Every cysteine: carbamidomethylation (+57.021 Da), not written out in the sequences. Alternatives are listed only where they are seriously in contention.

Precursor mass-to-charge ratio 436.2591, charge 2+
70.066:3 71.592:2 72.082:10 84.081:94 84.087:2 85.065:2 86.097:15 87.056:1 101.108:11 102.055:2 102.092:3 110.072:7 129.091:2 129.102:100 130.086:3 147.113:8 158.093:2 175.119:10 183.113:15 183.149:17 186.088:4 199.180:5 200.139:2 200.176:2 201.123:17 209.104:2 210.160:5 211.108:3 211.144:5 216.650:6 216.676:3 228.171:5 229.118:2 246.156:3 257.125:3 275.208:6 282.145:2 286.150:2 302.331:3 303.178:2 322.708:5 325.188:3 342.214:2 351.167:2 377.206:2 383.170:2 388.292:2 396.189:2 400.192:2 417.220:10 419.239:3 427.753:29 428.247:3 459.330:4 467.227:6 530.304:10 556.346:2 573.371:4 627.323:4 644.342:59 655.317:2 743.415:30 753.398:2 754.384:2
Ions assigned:
* 175.119 = y1 +R
* 303.178 = y2 +Q
* 417.220 = y3 +N
* 530.304 = y4 +L
* 644.342 = y5 +N
* 743.415 = y6 +V
* 228.171 = b2 +KV
* 342.214 = b3 +N
* 158.093 = y1-NH3
* 286.150 = y2-NH3
* 400.192 = y3-NH3
* 627.323 = y5-NH3
* 210.160 = b2-H2O
* 211.144 = b2-NH3
* 325.188 = b3-NH3
* 101.108 = a1
* 200.176 = a2
* 72.082 = immonium V
* 84.081 = immonium K-NH3
* 86.097 = immonium L/I
* 87.056 = immonium N
Possible peptides:
1. KVNLNQR, almost certain
Modifications: none
Theoretical neutral mass: 870.5035 Da
Precursor error: +0.1 ppm
Bond coverage: 6 of 6
Neutral mass: 870.504 Da

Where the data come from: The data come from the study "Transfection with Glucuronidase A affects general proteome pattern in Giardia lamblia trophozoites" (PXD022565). Species sampled: Giardia duodenalis assemblage B. The enzyme used for digestion was trypsin. Run on Q Exactive HF, fragmented with HCD.